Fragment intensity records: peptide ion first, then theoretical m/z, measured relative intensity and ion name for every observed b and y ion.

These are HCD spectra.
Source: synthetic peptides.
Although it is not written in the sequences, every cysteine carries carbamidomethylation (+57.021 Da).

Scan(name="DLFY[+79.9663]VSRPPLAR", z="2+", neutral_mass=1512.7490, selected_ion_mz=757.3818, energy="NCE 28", data=[
    (175.12,190,"y1"),
    (229.12,80,"b2"),
    (246.16,60,"y2"),
    (355.23,40,"y6^2"),
    (376.19,50,"b3"),
    (398.74,180,"y7^2"),
    (448.28,240,"y8^2"),
    (553.35,999,"y5"),
    (569.79,100,"y9^2"),
    (619.22,100,"b4"),
    (634.81,20,"b10^2"),
    (643.33,220,"y10^2"),
    (699.87,539,"y11^2"),
    (709.45,50,"y6"),
    (718.28,50,"b5"),
    (796.48,70,"y7"),
    (895.55,10,"y8"),
    (961.42,769,"b7"),
    (1138.58,90,"y9"),
    (1268.61,30,"b10"),
    (1285.65,40,"y10"),
    (1339.64,150,"b11")
])

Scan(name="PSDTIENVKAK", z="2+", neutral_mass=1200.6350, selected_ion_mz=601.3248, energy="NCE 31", data=[
    (147.11,434,"y1"),
    (185.09,565,"b2"),
    (218.15,478,"y2"),
    (300.12,608,"b3"),
    (346.24,434,"y3"),
    (401.17,478,"b4"),
    (445.31,87,"y4"),
    (509.28,130,"y9^2"),
    (514.25,130,"b5"),
    (528.27,87,"b10^2"),
    (552.80,261,"y10^2"),
    (559.36,304,"y5"),
    (643.29,130,"b6"),
    (688.40,739,"y6"),
    (757.34,87,"b7"),
    (801.48,434,"y7"),
    (856.40,174,"b8"),
    (902.53,434,"y8"),
    (984.50,43,"b9"),
    (1017.56,608,"y9"),
    (1055.54,87,"b10"),
    (1104.59,999,"y10")
])

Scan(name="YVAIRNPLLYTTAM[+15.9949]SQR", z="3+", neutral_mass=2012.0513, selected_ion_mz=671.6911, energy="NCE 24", data=[
    (175.12,71,"y1"),
    (263.14,380,"b2"),
    (303.18,36,"y2"),
    (304.64,48,"y5^2"),
    (334.18,83,"b3"),
    (355.17,95,"y6^2"),
    (359.21,36,"b6^2"),
    (390.21,155,"y3"),
    (405.69,214,"y7^2"),
    (407.73,226,"b7^2"),
    (464.27,559,"b8^2"),
    (487.22,309,"y8^2"),
    (520.82,440,"b9^2"),
    (537.24,357,"y4"),
    (543.77,59,"y9^2"),
    (600.31,12,"y10^2"),
    (602.35,274,"b10^2"),
    (603.36,83,"b5"),
    (608.28,701,"y5"),
    (648.83,24,"y11^2"),
    (652.87,155,"b11^2"),
    (709.33,833,"y6"),
    (717.40,262,"b6"),
    (783.91,36,"y13^2"),
    (810.38,868,"y7"),
    (814.46,36,"b7"),
    (840.45,95,"y14^2"),
    (875.97,999,"y15^2"),
    (925.50,59,"y16^2"),
    (927.54,488,"b8"),
    (973.44,951,"y8"),
    (1040.63,690,"b9"),
    (1086.52,440,"y9"),
    (1203.69,190,"b10"),
    (1304.74,36,"b11")
])

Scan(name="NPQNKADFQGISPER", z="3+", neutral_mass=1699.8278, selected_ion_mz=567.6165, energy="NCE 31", data=[
    (175.12,130,"y1"),
    (201.11,50,"y3^2"),
    (212.10,30,"b2"),
    (244.63,60,"y4^2"),
    (301.17,10,"y5^2"),
    (304.16,10,"y2"),
    (340.16,70,"b3"),
    (393.71,20,"y7^2"),
    (401.21,300,"y3"),
    (454.20,20,"b4"),
    (458.22,40,"b8^2"),
    (467.24,30,"y8^2"),
    (488.25,829,"y4"),
    (522.25,20,"b9^2"),
    (550.76,30,"b10^2"),
    (582.30,10,"b5"),
    (601.33,190,"y5"),
    (624.32,60,"y11^2"),
    (653.34,20,"b6"),
    (658.35,999,"y6"),
    (681.34,90,"y12^2"),
    (745.37,50,"y13^2"),
    (768.36,60,"b7"),
    (786.41,160,"y7"),
    (915.43,30,"b8"),
    (933.48,30,"y8"),
    (1048.51,30,"y9"),
    (1100.51,10,"b10"),
    (1119.54,30,"y10")
])

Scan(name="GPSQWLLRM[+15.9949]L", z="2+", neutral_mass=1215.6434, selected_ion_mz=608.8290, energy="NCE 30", data=[
    (155.08,360,"b2"),
    (242.11,250,"b3"),
    (279.14,160,"y2"),
    (370.17,270,"b4"),
    (435.24,519,"y3"),
    (469.76,60,"b8^2"),
    (543.28,90,"b9^2"),
    (548.32,649,"y4"),
    (556.25,170,"b5"),
    (661.41,829,"y5"),
    (669.34,120,"b6"),
    (782.42,110,"b7"),
    (847.49,999,"y6"),
    (938.52,170,"b8"),
    (975.54,250,"y7"),
    (1062.58,400,"y8")
])

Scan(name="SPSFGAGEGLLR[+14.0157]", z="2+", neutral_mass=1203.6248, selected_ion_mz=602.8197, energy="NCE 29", data=[
    (185.09,340,"b2"),
    (189.13,300,"y1"),
    (272.12,180,"b3"),
    (302.22,30,"y2"),
    (419.19,80,"b4"),
    (467.26,40,"y9^2"),
    (472.32,160,"y4"),
    (476.21,30,"b5"),
    (547.25,40,"b6"),
    (559.30,440,"y11^2"),
    (601.37,80,"y5"),
    (658.39,500,"y6"),
    (729.43,270,"y7"),
    (786.45,999,"y8"),
    (933.52,430,"y9"),
    (1020.55,509,"y10")
])

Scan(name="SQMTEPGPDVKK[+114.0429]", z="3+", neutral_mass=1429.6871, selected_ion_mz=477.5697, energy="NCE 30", data=[
    (216.10,869,"b2"),
    (261.16,140,"y1"),
    (347.14,90,"b3"),
    (350.70,460,"y5^2"),
    (379.21,50,"y6^2"),
    (389.25,190,"y2"),
    (427.74,999,"y7^2"),
    (448.19,70,"b4"),
    (488.32,210,"y3"),
    (492.26,20,"y8^2"),
    (577.23,140,"b5"),
    (603.35,130,"y4"),
    (700.40,400,"y5"),
    (731.30,30,"b7"),
    (757.42,270,"y6"),
    (854.47,539,"y7"),
    (983.52,20,"y8"),
    (1084.56,20,"y9")
])

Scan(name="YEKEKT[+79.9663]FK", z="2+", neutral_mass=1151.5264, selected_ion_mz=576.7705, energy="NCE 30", data=[
    (147.11,340,"y1"),
    (293.11,300,"b2"),
    (294.18,290,"y2"),
    (421.21,110,"b3"),
    (430.72,80,"y6^2"),
    (495.24,90,"y7^2"),
    (550.25,250,"b4"),
    (678.35,999,"b5"),
    (732.33,110,"y5"),
    (860.43,230,"y6")
])

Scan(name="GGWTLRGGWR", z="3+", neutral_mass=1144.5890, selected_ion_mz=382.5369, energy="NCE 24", data=[
    (115.05,50,"b2"),
    (175.12,20,"y1"),
    (301.13,20,"b3"),
    (316.17,30,"y5^2"),
    (372.72,150,"y6^2"),
    (423.24,999,"y7^2"),
    (475.24,30,"y4"),
    (516.28,500,"y8^2"),
    (544.79,40,"y9^2")
])

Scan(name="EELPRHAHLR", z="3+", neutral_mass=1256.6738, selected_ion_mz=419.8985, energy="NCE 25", data=[
    (175.12,37,"y1"),
    (213.13,74,"y3^2"),
    (248.65,111,"y4^2"),
    (259.09,148,"b2"),
    (288.20,37,"y2"),
    (395.23,74,"y6^2"),
    (425.26,148,"y3"),
    (443.76,999,"y7^2"),
    (496.30,74,"y4"),
    (500.30,555,"y8^2"),
    (564.82,185,"y9^2")
])

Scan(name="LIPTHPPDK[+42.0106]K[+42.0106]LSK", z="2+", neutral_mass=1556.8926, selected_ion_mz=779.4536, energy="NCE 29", data=[
    (227.18,30,"b2"),
    (234.14,30,"y2"),
    (347.23,10,"y3"),
    (498.79,70,"y8^2"),
    (562.33,60,"b5"),
    (567.32,150,"y9^2"),
    (617.84,20,"y10^2"),
    (666.37,999,"y11^2"),
    (687.44,30,"y5"),
    (722.91,40,"y12^2"),
    (871.47,10,"b8"),
    (899.52,50,"y7"),
    (996.57,559,"y8"),
    (1133.63,40,"y9"),
    (1211.68,10,"b10"),
    (1234.68,20,"y10"),
    (1324.76,20,"b11"),
    (1331.73,100,"y11")
])

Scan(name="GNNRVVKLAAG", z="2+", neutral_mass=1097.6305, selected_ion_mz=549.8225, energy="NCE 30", data=[
    (147.08,280,"y2"),
    (172.07,30,"b2"),
    (218.11,140,"y3"),
    (331.20,70,"y4"),
    (384.73,120,"b7^2"),
    (441.27,709,"b8^2"),
    (442.22,80,"b4"),
    (459.29,120,"y5"),
    (476.79,999,"b9^2"),
    (512.31,310,"b10^2"),
    (521.31,50,"y10^2"),
    (541.28,190,"b5"),
    (558.36,20,"y6"),
    (640.35,819,"b6"),
    (768.45,480,"b7"),
    (881.53,210,"b8"),
    (952.57,50,"b9")
])